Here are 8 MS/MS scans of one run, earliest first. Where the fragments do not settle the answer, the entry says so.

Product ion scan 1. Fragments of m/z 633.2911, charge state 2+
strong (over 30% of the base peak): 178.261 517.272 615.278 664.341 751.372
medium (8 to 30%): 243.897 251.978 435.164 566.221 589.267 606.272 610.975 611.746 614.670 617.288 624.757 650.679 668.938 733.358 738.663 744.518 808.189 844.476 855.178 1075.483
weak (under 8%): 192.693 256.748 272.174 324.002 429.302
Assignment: none found

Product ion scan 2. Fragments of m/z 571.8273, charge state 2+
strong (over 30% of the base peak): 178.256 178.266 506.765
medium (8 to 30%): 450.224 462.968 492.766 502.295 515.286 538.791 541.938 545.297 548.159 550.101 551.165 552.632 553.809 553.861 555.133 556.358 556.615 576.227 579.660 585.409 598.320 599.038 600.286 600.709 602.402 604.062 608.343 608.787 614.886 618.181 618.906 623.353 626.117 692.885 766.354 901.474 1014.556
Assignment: unassigned

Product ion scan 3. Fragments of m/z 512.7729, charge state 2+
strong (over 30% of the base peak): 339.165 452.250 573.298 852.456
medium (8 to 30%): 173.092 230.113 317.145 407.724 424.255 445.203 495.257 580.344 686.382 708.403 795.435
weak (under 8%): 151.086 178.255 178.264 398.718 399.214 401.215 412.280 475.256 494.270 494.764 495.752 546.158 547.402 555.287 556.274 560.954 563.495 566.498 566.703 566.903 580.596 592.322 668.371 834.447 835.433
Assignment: unassigned

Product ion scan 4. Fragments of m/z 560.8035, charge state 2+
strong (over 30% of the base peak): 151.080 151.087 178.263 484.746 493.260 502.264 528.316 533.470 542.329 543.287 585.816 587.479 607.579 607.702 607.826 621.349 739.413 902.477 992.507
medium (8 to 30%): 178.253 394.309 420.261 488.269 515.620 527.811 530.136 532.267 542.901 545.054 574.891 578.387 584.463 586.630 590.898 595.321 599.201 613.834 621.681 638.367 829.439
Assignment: KYKAFTYTV
Match probability: 98%
Mods: none | Formula: C55H81N11O14 | Monoisotopic mass: 1119.5964 Da | Mass error: -3.6 ppm | Cleavages seen: 7 of 8
Peaks accounted for:
493.260 → b_8-H2O++
992.507 → y_8
902.477 → b_7
502.264 → b_8++
739.413 → b_6
638.367 → b_5
829.439 → y_7
420.261 → b_3

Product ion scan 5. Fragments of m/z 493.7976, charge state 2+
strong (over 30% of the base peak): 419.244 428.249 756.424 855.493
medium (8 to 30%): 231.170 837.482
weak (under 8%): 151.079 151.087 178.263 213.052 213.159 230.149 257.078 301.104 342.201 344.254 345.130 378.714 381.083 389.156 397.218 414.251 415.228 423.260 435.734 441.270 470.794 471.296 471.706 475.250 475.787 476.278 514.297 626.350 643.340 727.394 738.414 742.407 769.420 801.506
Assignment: GQTKEVLVI
Match probability: 98%
Mods: none | Formula: C44H79N11O14 | Monoisotopic mass: 985.5808 Da | Mass error: -0.2 ppm | Cleavages seen: 5 of 8
Peaks accounted for:
428.249 → b_8++
855.493 → b_8
419.244 → b_8-H2O++
756.424 → b_7
231.170 → y_2
837.482 → b_8-H2O
643.340 → b_6
738.414 → b_7-H2O
801.506 → y_7
378.714 → b_7++
415.228 → b_4
344.254 → y_3
441.270 → int(EVLV)
397.218 → b_4-H2O
213.159 → y_2-H2O
342.201 → int(EVL)
230.149 → int(TK)

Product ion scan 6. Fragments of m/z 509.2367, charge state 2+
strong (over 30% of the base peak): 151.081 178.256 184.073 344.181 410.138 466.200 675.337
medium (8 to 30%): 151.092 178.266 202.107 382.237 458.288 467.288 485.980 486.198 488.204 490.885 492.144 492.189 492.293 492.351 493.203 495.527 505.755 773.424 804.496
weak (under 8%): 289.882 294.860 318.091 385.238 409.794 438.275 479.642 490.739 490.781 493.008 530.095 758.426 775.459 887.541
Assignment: no confident match

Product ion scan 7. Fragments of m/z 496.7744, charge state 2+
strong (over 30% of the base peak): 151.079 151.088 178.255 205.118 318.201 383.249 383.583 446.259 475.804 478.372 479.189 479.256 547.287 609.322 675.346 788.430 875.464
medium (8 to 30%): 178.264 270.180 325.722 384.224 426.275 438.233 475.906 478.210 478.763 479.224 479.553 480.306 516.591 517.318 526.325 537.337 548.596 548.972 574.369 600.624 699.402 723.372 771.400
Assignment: GLVNYQISV
Match probability: 99%
Mods: none | Formula: C45H73N11O14 | Monoisotopic mass: 991.5338 Da | Mass error: +0.4 ppm | Cleavages seen: 6 of 8
Peaks accounted for:
675.346 → b_6
446.259 → y_4
547.287 → b_5
788.430 → b_7
205.118 → y_2
318.201 → y_3
875.464 → b_8
609.322 → y_5
723.372 → y_6
384.224 → b_4
270.180 → b_3
771.400 → b_7-NH3

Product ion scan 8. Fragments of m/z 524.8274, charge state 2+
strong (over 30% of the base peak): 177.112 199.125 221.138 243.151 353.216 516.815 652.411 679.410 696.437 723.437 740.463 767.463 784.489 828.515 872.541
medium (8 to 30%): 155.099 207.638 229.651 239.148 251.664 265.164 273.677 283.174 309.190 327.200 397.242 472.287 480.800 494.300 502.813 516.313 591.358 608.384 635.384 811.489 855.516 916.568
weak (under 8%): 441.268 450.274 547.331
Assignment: no reliable match

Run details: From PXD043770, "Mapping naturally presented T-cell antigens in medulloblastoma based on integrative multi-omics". The biological material was derived from Homo sapiens. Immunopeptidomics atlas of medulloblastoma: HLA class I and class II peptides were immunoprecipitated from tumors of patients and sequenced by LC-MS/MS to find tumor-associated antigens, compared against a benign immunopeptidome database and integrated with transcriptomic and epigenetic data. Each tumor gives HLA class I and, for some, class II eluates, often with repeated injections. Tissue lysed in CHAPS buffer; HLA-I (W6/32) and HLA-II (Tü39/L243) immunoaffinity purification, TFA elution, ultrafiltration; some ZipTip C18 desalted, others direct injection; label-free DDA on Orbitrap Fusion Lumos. Sample conditions: material: brain tumor tissue; clinical group: medulloblastoma; extract: HLA class I immunoprecipitation (W6/32). Was there a digestion step? No, the peptides were measured without protease treatment. The spectra come from Orbitrap Fusion Lumos, and fragmentation was by CID.